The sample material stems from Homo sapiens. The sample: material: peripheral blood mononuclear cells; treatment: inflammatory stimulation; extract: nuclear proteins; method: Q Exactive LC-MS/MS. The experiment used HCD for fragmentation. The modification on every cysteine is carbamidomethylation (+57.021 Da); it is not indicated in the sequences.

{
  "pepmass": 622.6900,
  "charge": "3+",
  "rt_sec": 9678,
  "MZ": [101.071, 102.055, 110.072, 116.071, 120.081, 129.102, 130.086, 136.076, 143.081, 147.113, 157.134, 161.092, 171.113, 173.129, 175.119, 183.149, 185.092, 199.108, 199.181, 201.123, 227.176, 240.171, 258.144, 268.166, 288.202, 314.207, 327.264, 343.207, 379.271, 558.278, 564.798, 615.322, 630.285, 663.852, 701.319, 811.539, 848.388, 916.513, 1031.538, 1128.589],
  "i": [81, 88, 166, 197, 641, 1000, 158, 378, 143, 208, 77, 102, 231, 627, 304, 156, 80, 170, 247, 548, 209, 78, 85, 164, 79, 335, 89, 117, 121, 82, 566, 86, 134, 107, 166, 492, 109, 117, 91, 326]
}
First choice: SILIIPTPDEEEKILR
Probability correct: 99%
Elemental formula: C84H144N20O27 | Calculated mass: 1865.0510 Da | Mass error: -1.5 ppm | Backbone bonds with an ion: 9 of 15 | Species: Homo sapiens | Neutral mass: 1865.048 Da | Residues whose order the peaks leave open: S1-I2, E10-I14
Ions assigned: 175.119 -> y_1 +R, 288.202 -> y_2 +L, 916.513 -> y_7, 1031.538 -> y_8 +D, 1128.589 -> y_9 +P, 564.798 -> y_9++, 615.322 -> y_10++ +T, 663.852 -> y_11++ +P, 201.123 -> b_2 +SI, 314.207 -> b_3 +L, 173.129 -> a_2, 102.055 -> imm E